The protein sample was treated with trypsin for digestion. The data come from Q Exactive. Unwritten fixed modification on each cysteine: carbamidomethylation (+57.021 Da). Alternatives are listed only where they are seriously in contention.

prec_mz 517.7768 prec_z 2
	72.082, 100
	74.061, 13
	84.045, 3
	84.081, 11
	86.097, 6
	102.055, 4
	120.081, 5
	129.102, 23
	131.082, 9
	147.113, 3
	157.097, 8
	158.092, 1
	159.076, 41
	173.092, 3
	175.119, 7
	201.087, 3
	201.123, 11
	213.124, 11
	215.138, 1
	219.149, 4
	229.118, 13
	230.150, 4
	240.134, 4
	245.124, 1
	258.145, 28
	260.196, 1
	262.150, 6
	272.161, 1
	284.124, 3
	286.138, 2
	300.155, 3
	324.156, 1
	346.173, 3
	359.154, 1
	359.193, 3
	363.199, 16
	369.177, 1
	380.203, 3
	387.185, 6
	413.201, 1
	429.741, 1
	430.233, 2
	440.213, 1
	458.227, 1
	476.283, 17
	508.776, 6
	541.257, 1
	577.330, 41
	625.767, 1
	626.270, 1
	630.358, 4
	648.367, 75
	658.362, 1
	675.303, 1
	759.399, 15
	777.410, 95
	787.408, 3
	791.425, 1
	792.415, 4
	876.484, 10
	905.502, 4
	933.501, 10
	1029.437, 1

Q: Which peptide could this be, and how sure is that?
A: TGVEATITSR (confidence 99%)

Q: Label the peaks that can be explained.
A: 72.082: Imm-V | 74.061: a1 | 84.045: Imm-E-H2O | 86.097: Imm-L/I | 102.055: Imm-E | 129.102: internal GV-CO | 131.082: a2 | 157.097: internal GV | 158.092: y1-NH3 | 159.076: b2 | 173.092: internal AT | 175.119: y1 | 201.087: internal EA | 201.123: internal VE-CO | 215.138: internal TI | 229.118: internal VE | 230.150: a3 | 240.134: b3-H2O | 245.124: y2-NH3 | 258.145: b3 | 262.150: y2 | 286.138: internal GVE | 300.155: internal VEA | 346.173: y3-NH3 | 359.193: a4 | 363.199: y3 | 369.177: b4-H2O | 380.203: y7-H2O(2+) | 387.185: b4 | 429.741: y8-H2O(2+) | 430.233: y8-NH3(2+) | 440.213: b5-H2O | 458.227: b5 | 476.283: y4 | 508.776: precursor-H2O(2+) | 541.257: b6-H2O | 577.330: y5 | 630.358: y6-H2O | 648.367: y6 | 759.399: y7-H2O | 777.410: y7 | 876.484: y8 | 933.501: y9

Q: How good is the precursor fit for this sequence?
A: Theoretical m/z = 517.7775, thus error = -1.3 ppm.

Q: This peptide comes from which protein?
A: Integration host factor subunit alpha (F7D13_06130, A0ABX6EN82, Methylocystis rosea), residues 76 to 85; number of other genes with the same peptide: 1.

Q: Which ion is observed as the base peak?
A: The peak at m/z 72.082 is Imm-V: the immonium ion of valine.